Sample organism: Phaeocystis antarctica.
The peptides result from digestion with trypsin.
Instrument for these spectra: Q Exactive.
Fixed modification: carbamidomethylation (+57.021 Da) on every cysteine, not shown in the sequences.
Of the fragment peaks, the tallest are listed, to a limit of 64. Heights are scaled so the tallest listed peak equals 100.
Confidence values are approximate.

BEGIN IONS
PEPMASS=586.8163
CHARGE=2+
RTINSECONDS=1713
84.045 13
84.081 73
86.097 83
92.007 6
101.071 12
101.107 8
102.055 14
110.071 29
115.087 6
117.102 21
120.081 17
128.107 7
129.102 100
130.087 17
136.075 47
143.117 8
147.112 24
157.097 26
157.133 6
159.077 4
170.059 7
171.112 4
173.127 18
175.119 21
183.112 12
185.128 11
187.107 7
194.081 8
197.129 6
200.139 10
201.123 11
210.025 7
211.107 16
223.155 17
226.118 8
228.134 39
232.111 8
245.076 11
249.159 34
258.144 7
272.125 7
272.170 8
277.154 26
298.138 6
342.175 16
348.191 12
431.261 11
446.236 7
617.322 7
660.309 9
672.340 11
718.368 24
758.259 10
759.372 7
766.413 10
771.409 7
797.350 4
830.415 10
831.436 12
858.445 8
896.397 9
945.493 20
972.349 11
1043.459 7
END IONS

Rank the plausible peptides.
VQNITADGNLK
Est. probability: 99%
Other possibilities: none in contention

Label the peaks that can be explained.
147.112	y1
431.261	y4
617.322	y6
718.368	y7
945.493	y9
228.134	b2
342.175	b3
129.102	y1-H2O
130.087	y1-NH3
211.107	b2-NH3
896.397	b9-NH3
200.139	a2
84.045	Q-NH3 immonium
84.081	K-NH3 immonium
86.097	L/I immonium
101.071	Q immonium
101.107	K immonium

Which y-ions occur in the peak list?
y1, y4, y6, y7 and y9.

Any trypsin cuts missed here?
It has none.

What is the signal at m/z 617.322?
m/z 617.322, ion y6, the last 6 residues (ADGNLK), charge 1+.